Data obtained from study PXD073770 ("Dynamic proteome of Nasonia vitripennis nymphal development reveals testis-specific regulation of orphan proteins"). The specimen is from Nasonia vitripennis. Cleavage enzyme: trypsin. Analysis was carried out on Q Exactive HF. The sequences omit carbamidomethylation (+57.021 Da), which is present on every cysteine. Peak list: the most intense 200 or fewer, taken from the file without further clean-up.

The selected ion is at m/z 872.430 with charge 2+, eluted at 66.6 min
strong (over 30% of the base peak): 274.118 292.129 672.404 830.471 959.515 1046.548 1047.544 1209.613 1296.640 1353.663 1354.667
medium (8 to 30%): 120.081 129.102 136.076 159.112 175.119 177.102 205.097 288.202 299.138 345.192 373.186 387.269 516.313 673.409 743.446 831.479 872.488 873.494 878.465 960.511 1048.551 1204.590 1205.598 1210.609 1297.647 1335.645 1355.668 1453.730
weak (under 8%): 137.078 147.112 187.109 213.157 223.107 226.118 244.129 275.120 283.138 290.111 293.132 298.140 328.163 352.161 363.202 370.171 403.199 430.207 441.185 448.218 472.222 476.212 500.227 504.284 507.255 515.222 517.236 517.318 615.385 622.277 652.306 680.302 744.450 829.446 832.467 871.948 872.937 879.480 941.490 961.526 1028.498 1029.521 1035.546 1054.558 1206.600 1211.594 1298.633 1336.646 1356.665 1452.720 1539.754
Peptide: GFSVGSYSESAGVEVIR, confident
PTMs: none; Molecular formula: C76H118N20O27; Theoretical neutral mass: 1742.8475 Da; Explained intensity: 83%; Cleavages seen: 15 of 16; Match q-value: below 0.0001; Precursor neutral mass: 1742.845 Da
Fragment matches: 175.119 (y1) | 288.202 (y2) | 387.269 (y3) | 516.313 (y4) | 615.385 (y5) | 672.404 (y6) | 743.446 (y7) | 830.471 (y8) | 959.515 (y9) | 1046.548 (y10) | 1209.613 (y11) | 1296.640 (y12) | 1353.663 (y13) | 1452.720 (y14) | 1539.754 (y15) | 205.097 (b2) | 292.129 (b3) | 448.218 (b5) | 1029.521 (y10-NH3) | 1335.645 (y13-H2O) | 274.118 (b3-H2O) | 373.186 (b4-H2O) | 430.207 (b5-H2O) | 517.236 (b6-H2O) | 680.302 (b7-H2O) | 177.102 (a2) | 159.112 (internal SV-CO) | 187.109 (internal SV) | 226.118 (internal SVG-H2O) | 244.129 (internal SVG) | 120.081 (imm. F) | 136.076 (imm. Y) | 137.078 (imm. Y iso1) | 275.120 (b3-H2O iso1) | 293.132 (b3 iso1) | 517.318 (y4 iso1) | 673.409 (y6 iso1) | 744.450 (y7 iso1) | 831.479 (y8 iso1) | 960.511 (y9 iso1) | 1047.544 (y10 iso1) | 1048.551 (y10 iso2) | 1210.609 (y11 iso1) | 1297.647 (y12 iso1) | 1336.646 (y13-H2O iso1) | 1354.667 (y13 iso1) | 1355.668 (y13 iso2) | 1356.665 (y13 iso3) | 1453.730 (y14 iso1)